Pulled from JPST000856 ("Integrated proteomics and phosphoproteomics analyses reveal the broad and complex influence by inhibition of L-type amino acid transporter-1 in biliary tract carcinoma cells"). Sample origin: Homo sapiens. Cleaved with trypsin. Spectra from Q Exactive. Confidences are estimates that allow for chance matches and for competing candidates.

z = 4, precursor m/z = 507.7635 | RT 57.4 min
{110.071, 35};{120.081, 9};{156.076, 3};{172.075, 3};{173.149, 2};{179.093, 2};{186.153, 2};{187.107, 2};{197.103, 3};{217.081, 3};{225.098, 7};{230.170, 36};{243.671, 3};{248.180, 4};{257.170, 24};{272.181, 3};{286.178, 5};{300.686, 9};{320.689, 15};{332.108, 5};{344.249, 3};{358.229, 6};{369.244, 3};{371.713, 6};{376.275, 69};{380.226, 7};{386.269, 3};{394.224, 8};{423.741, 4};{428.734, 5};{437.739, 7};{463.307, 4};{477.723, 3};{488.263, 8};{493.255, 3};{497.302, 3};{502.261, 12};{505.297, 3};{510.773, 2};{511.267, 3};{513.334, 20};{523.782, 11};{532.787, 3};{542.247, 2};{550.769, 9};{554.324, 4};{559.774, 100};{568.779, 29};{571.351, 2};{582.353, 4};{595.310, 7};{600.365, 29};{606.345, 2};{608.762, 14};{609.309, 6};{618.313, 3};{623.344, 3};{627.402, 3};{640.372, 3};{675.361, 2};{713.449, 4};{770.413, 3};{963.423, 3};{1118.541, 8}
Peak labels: 376.275 y1; 513.334 y2; 257.170 y2++; 600.365 y3; 300.686 y3++; 713.449 y4; 386.269 b1; 571.351 b3; 286.178 b3++; 608.762 b8++; 582.353 y3-H2O; 497.302 b2-NH3; 554.324 b3-NH3; 640.372 b4-H3PO4; 320.689 b4-H3PO4++; 394.224 b5-H3PO4++; 437.739 b6-H3PO4++; 477.723 b6-H2O++; 502.261 b7-H3PO4++; 542.247 b7-H2O++; 1118.541 b8-H3PO4; 559.774 b8-H3PO4++; 609.309 b9-H3PO4++; 197.103 internal SH-CO; 217.081 internal SE; 225.098 internal SH; 332.108 internal SED; 110.071 imm H; 120.081 imm F; 230.170 intact tag
Call: [TMT6plex]-RQGS[Phospho]FSEDVISHK[TMT6plex]
Reliability: confident, 99%
Mods: a TMT 6/10/11-plex tag on the N-terminus, phosphorylation on S4 and a TMT 6/10/11-plex tag on K13 | Precursor mass error: +0.3 ppm | Cleavages seen: 7 of 12 | From protein: Microtubule-actin cross-linking factor 1, isoforms 1/2/3/4/5 (MACF1, Q9UPN3) | Protein positions: 3924-3936